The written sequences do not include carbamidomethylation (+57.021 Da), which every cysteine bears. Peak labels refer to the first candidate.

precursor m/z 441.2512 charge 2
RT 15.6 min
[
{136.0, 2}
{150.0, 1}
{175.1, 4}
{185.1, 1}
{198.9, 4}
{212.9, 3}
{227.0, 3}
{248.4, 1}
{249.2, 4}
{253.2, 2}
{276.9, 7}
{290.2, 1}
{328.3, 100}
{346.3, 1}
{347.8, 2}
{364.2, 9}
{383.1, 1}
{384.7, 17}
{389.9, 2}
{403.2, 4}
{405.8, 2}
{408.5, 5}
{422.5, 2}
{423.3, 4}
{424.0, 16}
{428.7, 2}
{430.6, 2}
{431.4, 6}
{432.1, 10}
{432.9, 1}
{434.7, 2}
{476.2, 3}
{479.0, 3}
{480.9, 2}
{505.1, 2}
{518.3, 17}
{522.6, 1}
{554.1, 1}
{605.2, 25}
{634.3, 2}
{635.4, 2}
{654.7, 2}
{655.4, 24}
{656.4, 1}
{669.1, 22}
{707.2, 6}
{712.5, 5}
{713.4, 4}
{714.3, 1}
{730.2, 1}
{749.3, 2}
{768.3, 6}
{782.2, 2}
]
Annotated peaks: y(5)++ at 328.3, y(5) at 655.4, y(4) at 518.3, y(6)++ at 384.7, precursor-H2O++ at 432.1, b(3) at 364.2, y(6) at 768.3, y(3) at 403.2, y(1) at 175.1, b(2) at 227.0, b(4) at 479.0, y(5) isotope at 656.4
Suggested sequence: LLHDLDR
Confidence in the match: 0.90
Monoisotopic mass: 880.4767 Da
Precursor error: +12.7 ppm
Intensity explained: 56%
Bonds covered: 5 of 6
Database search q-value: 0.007
Source protein: Methylmalonyl-CoA mutase (Amuc_1984, B2UNS9)
Observed mass: 880.488 Da

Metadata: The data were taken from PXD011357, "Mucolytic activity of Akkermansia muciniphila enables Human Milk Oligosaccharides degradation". Source organism: Akkermansia muciniphila ATCC BAA-835. The sample: strain: Muc T (ATCC BAA-835); material: cells; genotype: wild type; medium: basal medium with 0.5% purified mucin; time: 15 h. Proteolysis: trypsin. The instrument in this experiment was LTQ Orbitrap; ions were fragmented by CID. The fragment scans are low resolution (about ±0.5 m/z).